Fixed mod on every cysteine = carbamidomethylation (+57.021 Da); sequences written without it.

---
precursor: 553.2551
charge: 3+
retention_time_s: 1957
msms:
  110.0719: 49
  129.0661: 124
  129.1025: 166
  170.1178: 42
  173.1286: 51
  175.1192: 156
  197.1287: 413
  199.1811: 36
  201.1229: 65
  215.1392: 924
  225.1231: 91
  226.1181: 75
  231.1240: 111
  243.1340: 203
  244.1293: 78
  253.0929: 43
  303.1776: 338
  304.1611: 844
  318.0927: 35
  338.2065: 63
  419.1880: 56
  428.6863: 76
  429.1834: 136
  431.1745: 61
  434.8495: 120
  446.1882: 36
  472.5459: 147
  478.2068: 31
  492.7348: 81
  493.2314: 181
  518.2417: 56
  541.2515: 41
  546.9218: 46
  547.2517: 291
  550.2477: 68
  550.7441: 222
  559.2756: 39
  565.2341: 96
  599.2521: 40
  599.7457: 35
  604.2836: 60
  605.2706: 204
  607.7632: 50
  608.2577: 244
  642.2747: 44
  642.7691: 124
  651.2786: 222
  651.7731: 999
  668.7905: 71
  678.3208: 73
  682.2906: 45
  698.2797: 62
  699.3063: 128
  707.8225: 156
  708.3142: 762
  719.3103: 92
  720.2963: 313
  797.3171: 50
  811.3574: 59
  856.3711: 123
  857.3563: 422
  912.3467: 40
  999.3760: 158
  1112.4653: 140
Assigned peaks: 175.1192: y1 +R, 304.1611: y2 +Q(+0.98), 419.1880: y3 +D, 605.2706: y4 +W, 720.2963: y5 +D, 857.3563: y6 +H, 429.1834: y6²⁺, 493.2314: y7²⁺ +K, 550.7441: y8²⁺ +D, 608.2577: y9²⁺ +D, 651.7731: y10²⁺ +S, 434.8495: y10³⁺, 708.3142: y11²⁺ +L, 472.5459: y11³⁺, 243.1340: b2 +EI, 599.2521: y9-H2O²⁺, 599.7457: y9-NH3²⁺, 642.7691: y10-H2O²⁺, 699.3063: y11-H2O²⁺, 225.1231: b2-H2O, 338.2065: b3-H2O, 518.2417: b9-H2O²⁺, 668.7905: b11-H2O²⁺, 215.1392: a2, 547.2517: p-H2O³⁺, 173.1286: int LS-CO, 201.1229: int LS, 244.1293: int DK, 253.0929: int HD, 318.0927: int SDD, 446.1882: int SDDK, 110.0719: immonium H
What it could be:
* EILSDDKHDWDQ(+0.98)R, 99%
Theoretical neutral mass: 1656.7380 Da
Error: +3.3 ppm
Share of listed intensity explained: 69%
Source protein: CLIP-associating protein 2 (CLASP2, O75122)
Measured neutral mass: 1656.743 Da
Residues whose order the peaks leave open: E1-I2

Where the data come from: Taxon: Homo sapiens. The proteins underwent trypsin digestion. Peptides were fragmented with HCD.